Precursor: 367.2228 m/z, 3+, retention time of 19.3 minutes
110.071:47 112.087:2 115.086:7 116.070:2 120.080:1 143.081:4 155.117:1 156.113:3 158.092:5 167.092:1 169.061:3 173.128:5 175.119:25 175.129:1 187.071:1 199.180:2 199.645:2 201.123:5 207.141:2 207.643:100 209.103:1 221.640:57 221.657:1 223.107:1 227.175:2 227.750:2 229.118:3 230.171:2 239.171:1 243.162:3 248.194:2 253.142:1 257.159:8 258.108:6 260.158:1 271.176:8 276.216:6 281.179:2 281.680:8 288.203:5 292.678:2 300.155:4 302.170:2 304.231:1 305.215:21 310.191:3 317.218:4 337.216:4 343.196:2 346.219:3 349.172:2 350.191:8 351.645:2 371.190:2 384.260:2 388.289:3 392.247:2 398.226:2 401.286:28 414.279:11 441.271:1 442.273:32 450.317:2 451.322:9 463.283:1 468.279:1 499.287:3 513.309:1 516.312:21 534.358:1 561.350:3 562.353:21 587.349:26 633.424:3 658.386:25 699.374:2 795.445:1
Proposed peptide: [TMTpro]-HAADLLR
Match confidence: firm, 99%
Chemical formula: C42[13C]7H83N13[15N]2O13; Theoretical neutral mass: 1098.6470 Da; Bonds covered: 6 of 6; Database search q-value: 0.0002; Protein: Oxidoreductase NAD-binding domain-containing protein 1 (OXNAD1, Q96HP4); Taxon: Homo sapiens; Measured neutral mass: 1098.647 Da; Order taken from the database: none
Annotation:
* 175.119 = y1
* 288.203 = y2
* 401.286 = y3
* 516.312 = y4
* 587.349 = y5
* 658.386 = y6
* 442.273 = b1
* 221.640 = b1^2
* 513.309 = b2
* 257.159 = b2^2
* 292.678 = b3^2
* 699.374 = b4
* 350.191 = b4^2
* 158.092 = y1-17
* 271.176 = y2-17
* 384.260 = y3-17
* 499.287 = y4-17
* 414.279 = a1
* 115.086 = int AA-28
* 143.081 = int AA
* 187.071 = int AD
* 199.180 = int LL-28
* 201.123 = int DL-28
* 227.175 = int LL
* 229.118 = int DL
* 258.108 = int AAD
* 300.155 = int ADL
* 371.190 = int AADL
* 110.071 = Imm-H
* 112.087 = Imm-R-17
* 305.215 = intact tag

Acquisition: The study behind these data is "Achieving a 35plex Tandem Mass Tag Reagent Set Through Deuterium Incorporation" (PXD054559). This one is from Homo sapiens. Experimental condition: material: cells. The protease here was trypsin. Fragmentation: HCD.